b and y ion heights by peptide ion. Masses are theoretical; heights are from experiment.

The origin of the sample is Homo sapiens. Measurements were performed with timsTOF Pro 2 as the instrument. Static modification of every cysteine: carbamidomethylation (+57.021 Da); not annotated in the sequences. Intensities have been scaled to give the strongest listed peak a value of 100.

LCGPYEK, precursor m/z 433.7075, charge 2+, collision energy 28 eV
276.155 39 y_2
439.219 28 y_3
536.271 40 y_4
593.293 99 y_5
753.324 100 y_6

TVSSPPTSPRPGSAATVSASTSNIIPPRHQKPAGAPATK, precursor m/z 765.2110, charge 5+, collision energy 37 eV
712.399 49 y_8
728.413 100 y_14++
784.955 94 y_15++
840.494 27 y_9
898.518 58 y_17++
942.034 82 y_18++
1010.527 66 b_10
1036.074 50 y_20++
1115.109 95 y_22++
1251.633 40 b_13

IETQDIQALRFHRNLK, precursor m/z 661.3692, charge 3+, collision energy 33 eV
243.134 63 b_2
344.182 76 b_3
485.788 69 y_7++
542.330 54 y_8++
577.849 75 y_9++
587.267 39 b_5
641.878 66 y_10++
667.400 34 y_5
698.420 54 y_11++
700.351 65 b_6
755.934 44 y_12++
814.468 44 y_6
819.963 50 y_13++
861.955 40 b_14++
870.487 77 y_14++
935.008 100 y_15++

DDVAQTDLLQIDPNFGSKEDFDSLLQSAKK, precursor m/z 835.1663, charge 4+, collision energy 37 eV
330.130 39 b_3
401.167 74 b_4
433.277 56 y_4
529.225 39 b_5
561.336 5 y_5
626.333 17 y_11++
630.273 45 b_6
674.420 15 y_6
787.504 28 y_7
826.928 68 y_15++
858.384 100 b_8
989.563 36 y_9
1006.010 40 y_18++
1063.524 40 y_19++
1099.527 43 b_10
1120.066 36 y_20++
1184.095 40 y_21++
1240.637 39 y_22++
1405.216 47 y_25++

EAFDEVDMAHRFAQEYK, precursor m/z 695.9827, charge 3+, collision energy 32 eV
310.176 35 y_2
463.182 39 b_4
575.294 28 y_9++
698.327 34 y_11++
747.862 53 y_12++
812.383 51 y_13++
824.365 29 b_14++
869.896 18 y_14++
943.431 100 y_15++
1149.580 34 y_9
1280.620 37 y_10

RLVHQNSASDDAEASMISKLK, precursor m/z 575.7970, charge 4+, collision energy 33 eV
260.197 7 y_2
360.228 6 y_6++
369.261 30 b_3
374.714 35 b_6++
388.292 24 y_3
418.230 41 b_7++
453.749 34 b_8++
475.324 36 y_4
497.265 35 b_9++
506.320 6 b_4
539.302 27 y_10++
554.778 27 b_10++
588.408 55 y_5
612.292 100 b_11++
634.378 23 b_5
647.810 17 b_12++
712.332 11 b_13++
719.448 13 y_6
747.850 13 b_14++
748.421 19 b_6
806.480 55 y_7
835.453 16 b_7
877.518 34 y_8
906.490 24 b_8
1006.560 10 y_9
1108.549 14 b_10
1192.624 2 y_11
1223.576 15 b_11
1294.613 5 b_12

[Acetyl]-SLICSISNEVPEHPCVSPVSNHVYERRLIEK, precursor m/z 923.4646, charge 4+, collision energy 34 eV
243.134 19 b_2
356.218 100 b_3
516.249 51 b_4
603.281 45 b_5
716.365 55 b_6
803.383 17 b_14++
803.397 19 b_7
814.526 16 y_6
913.997 19 y_15++
917.440 1 b_8
1046.482 24 b_9
1092.073 15 y_18++
1118.025 5 b_20++
1145.551 22 b_10
1242.604 6 b_11
1371.646 14 b_12

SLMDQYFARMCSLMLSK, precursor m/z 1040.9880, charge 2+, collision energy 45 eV
347.229 84 y_3
447.191 100 b_4
478.269 74 y_4
591.353 68 y_5
678.385 53 y_6
738.313 62 b_6
838.416 35 y_7
885.381 39 b_7
969.457 30 y_8
1403.590 8 b_11

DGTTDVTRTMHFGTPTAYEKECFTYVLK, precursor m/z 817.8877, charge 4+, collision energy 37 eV
274.103 55 b_3
490.178 55 b_5
589.246 34 b_6
608.275 47 b_11++
623.376 24 y_5
681.809 59 b_12++
710.320 32 b_13++
740.363 44 y_11++
760.844 72 b_14++
770.445 37 y_6
775.882 71 y_12++
874.932 100 y_14++
895.412 30 b_17++
925.456 54 y_15++
930.475 12 y_7
953.966 44 y_16++
976.944 56 b_18++
1041.465 53 b_19++
1059.518 22 y_8
1078.483 39 b_10
1105.513 88 b_20++
1187.613 26 y_9

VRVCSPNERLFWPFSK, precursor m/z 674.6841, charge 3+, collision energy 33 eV
234.145 62 y_2
406.211 64 y_6++
478.266 100 y_4
602.308 34 b_5
664.345 47 y_5
679.854 11 b_11++
772.893 35 b_12++
811.414 29 y_6
834.404 83 y_13++
883.938 35 y_14++
894.954 54 b_14++
938.470 77 b_15++

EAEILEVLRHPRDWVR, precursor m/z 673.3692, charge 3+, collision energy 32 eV
330.130 58 b_3
556.298 55 b_5
561.307 100 y_8++
667.384 96 y_10++
722.407 17 b_12++
779.920 16 b_13++
788.447 78 y_12++
828.448 41 y_6
872.960 58 b_14++
909.510 43 y_14++
922.494 67 b_15++
965.506 41 y_7

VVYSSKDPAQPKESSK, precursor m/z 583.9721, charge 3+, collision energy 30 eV
321.177 67 y_3
338.187 62 y_6++
437.735 54 y_8++
438.727 74 b_8++
486.261 53 y_9++
543.775 71 y_10++
578.314 75 y_5
586.801 65 b_11++
651.338 67 y_12++
675.367 38 y_6
694.854 48 y_13++
715.370 10 b_13++
776.386 87 y_14++
779.393 32 b_7
803.426 41 y_7
825.920 100 y_15++
874.463 14 y_8
947.483 54 b_9
971.516 37 y_9
1086.543 27 y_10

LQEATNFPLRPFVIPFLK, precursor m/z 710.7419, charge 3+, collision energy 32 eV
242.150 100 b_2
371.193 99 b_3
442.230 49 b_4
504.318 50 y_4
585.817 66 b_10++
663.918 67 y_11++
794.474 56 y_13++
813.954 55 b_14++
844.998 71 y_14++
880.517 71 y_15++
936.014 48 b_16++
945.038 69 y_16++
960.592 39 y_8
992.556 67 b_17++
1009.067 53 y_17++

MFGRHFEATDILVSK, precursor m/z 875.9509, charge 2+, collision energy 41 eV
333.213 67 y_3
446.297 93 y_4
492.239 50 b_4
559.381 24 y_5
629.298 100 b_5
674.408 57 y_6
846.493 33 y_8
905.409 93 b_7
976.446 55 b_8
1077.493 8 b_9
1192.520 26 b_10
1305.604 49 b_11
1418.688 34 b_12
1517.757 35 b_13